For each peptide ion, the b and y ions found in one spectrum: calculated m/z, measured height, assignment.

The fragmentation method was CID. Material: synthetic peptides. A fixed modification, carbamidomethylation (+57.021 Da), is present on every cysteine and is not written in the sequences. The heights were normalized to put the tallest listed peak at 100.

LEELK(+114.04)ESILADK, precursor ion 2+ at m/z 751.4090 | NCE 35
243.134 : 17 (b2) | 262.140 : 17 (y2) | 333.177 : 32 (y3) |
372.177 : 25 (b3) | 446.261 : 47 (y4) | 485.261 : 23 (b4) |
509.282 : 13 (y8²⁺) | 559.345 : 15 (y5) | 565.824 : 16 (y9²⁺) |
630.346 : 38 (y10²⁺) | 646.377 : 54 (y6) | 678.356 : 1 (b11²⁺) |
694.867 : 100 (y11²⁺) | 727.398 : 41 (b5) | 775.420 : 89 (y7) |
856.441 : 23 (b6) | 943.473 : 9 (b7) | 1017.557 : 69 (y8) |
1056.557 : 29 (b8) | 1130.642 : 29 (y9) | 1169.641 : 32 (b9) |
1240.678 : 23 (b10) | 1259.684 : 26 (y10) | 1355.705 : 13 (b11)

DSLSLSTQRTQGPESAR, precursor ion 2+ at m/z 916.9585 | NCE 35
316.150 : 1 (b3) | 333.188 : 5 (y3) | 559.283 : 3 (y5) |
616.305 : 9 (y6) | 637.820 : 4 (b12²⁺) | 659.329 : 2 (y12²⁺) |
715.871 : 2 (y13²⁺) | 744.363 : 3 (y7) | 759.387 : 3 (y14²⁺) |
794.384 : 2 (b15²⁺) | 815.929 : 4 (y15²⁺) | 845.411 : 12 (y8) |
859.445 : 100 (y16²⁺) | 988.506 : 4 (b9) | 1089.553 : 3 (b10) |
1217.612 : 5 (b11) | 1274.634 : 4 (b12) | 1500.729 : 10 (b14) |
1630.851 : 1 (y15) | 1658.798 : 4 (b16)

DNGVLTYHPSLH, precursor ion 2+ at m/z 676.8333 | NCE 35
230.077 : 8 (b2) | 269.161 : 9 (y2) | 287.099 : 18 (b3) |
356.193 : 5 (y3) | 386.167 : 16 (b4) | 427.711 : 2 (y7²⁺) |
450.714 : 2 (b8²⁺) | 453.246 : 47 (y4) | 484.253 : 12 (y8²⁺) |
499.251 : 5 (b5) | 533.788 : 9 (y9²⁺) | 542.757 : 2 (b10²⁺) |
562.298 : 16 (y10²⁺) | 590.305 : 26 (y5) | 599.299 : 5 (b11²⁺) |
600.299 : 6 (b6) | 619.320 : 27 (y11²⁺) | 753.368 : 35 (y6) |
763.362 : 5 (b7) | 854.416 : 70 (y7) | 900.421 : 37 (b8) |
967.500 : 100 (y8) | 997.474 : 2 (b9) | 1066.568 : 5 (y9) |
1084.506 : 2 (b10) | 1123.589 : 4 (y10) | 1197.590 : 17 (b11)

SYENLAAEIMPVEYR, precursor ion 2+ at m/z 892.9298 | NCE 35
338.182 : 5 (y2) | 467.225 : 5 (y3) | 494.188 : 1 (b4) |
566.293 : 1 (y4) | 589.797 : 5 (y10²⁺) | 607.272 : 9 (b5) |
663.346 : 100 (y5) | 678.309 : 9 (b6) | 703.361 : 2 (y12²⁺) |
749.346 : 7 (b7) | 767.882 : 2 (y13²⁺) | 794.387 : 80 (y6) |
878.389 : 13 (b8) | 907.471 : 33 (y7) | 991.473 : 37 (b9) |
1036.513 : 34 (y8) | 1107.550 : 40 (y9) | 1122.514 : 50 (b10) |
1178.587 : 34 (y10) | 1219.566 : 1 (b11) | 1291.672 : 3 (y11) |
1318.635 : 6 (b12) | 1405.714 : 2 (y12) | 1447.677 : 6 (b13) |
1610.741 : 2 (b14)

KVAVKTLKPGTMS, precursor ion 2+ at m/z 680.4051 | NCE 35
228.171 : 4 (b2) | 299.208 : 6 (b3) | 338.138 : 1 (y3) |
370.755 : 3 (b7²⁺) | 398.276 : 22 (b4) | 481.771 : 7 (y9²⁺) |
483.329 : 1 (b9²⁺) | 492.212 : 67 (y5) | 511.840 : 3 (b10²⁺) |
526.371 : 31 (b5) | 531.305 : 6 (y10²⁺) | 562.364 : 28 (b11²⁺) |
566.823 : 33 (y11²⁺) | 616.358 : 56 (y12²⁺) | 620.307 : 29 (y6) |
627.419 : 100 (b6) | 733.391 : 17 (y7) | 740.503 : 30 (b7) |
834.439 : 61 (y8) | 868.598 : 46 (b8) | 962.534 : 58 (y9) |
965.651 : 2 (b9) | 1022.672 : 1 (b10) | 1061.602 : 14 (y10) |
1123.720 : 2 (b11) | 1132.639 : 24 (y11) | 1231.708 : 4 (y12)

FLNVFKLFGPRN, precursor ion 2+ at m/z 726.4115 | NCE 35
261.160 : 11 (b2) | 375.203 : 26 (b3) | 386.215 : 9 (y3) |
443.236 : 35 (y4) | 474.271 : 13 (b4) | 489.780 : 2 (y8²⁺) |
539.314 : 4 (y9²⁺) | 582.334 : 7 (b10²⁺) | 590.305 : 50 (y5) |
596.335 : 39 (y10²⁺) | 621.340 : 13 (b5) | 652.877 : 17 (y11²⁺) |
660.385 : 100 (b11²⁺) | 703.389 : 67 (y6) | 749.434 : 4 (b6) |
831.484 : 46 (y7) | 862.519 : 17 (b7) | 978.552 : 74 (y8) |
1009.587 : 22 (b8) | 1066.608 : 11 (b9) | 1077.620 : 17 (y9) |
1191.663 : 17 (y10)

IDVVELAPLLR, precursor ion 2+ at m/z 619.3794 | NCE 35
229.118 : 4 (b2) | 288.203 : 1 (y2) | 328.187 : 17 (b3) |
341.734 : 2 (y6²⁺) | 401.287 : 1 (y3) | 427.255 : 15 (b4) |
455.790 : 3 (y8²⁺) | 498.340 : 100 (y4) | 505.324 : 5 (y9²⁺) |
556.298 : 28 (b5) | 562.837 : 3 (y10²⁺) | 569.377 : 82 (y5) |
669.382 : 38 (b6) | 682.461 : 43 (y6) | 740.419 : 62 (b7) |
811.504 : 61 (y7) | 910.572 : 25 (y8) | 950.556 : 2 (b9) |
1009.640 : 6 (y9) | 1063.640 : 5 (b10)

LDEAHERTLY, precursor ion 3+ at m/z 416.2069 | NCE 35
182.081 : 17 (y1) | 229.118 : 9 (b2) | 283.632 : 2 (b5²⁺) |
295.165 : 12 (y2) | 341.182 : 1 (y5²⁺) | 358.161 : 1 (b3) |
396.213 : 3 (y3) | 409.711 : 11 (y6²⁺) | 445.230 : 10 (y7²⁺) |
476.728 : 10 (b8²⁺) | 509.751 : 32 (y8²⁺) | 533.270 : 10 (b9²⁺) |
552.314 : 1 (y4) | 567.265 : 100 (y9²⁺) | 681.357 : 3 (y5)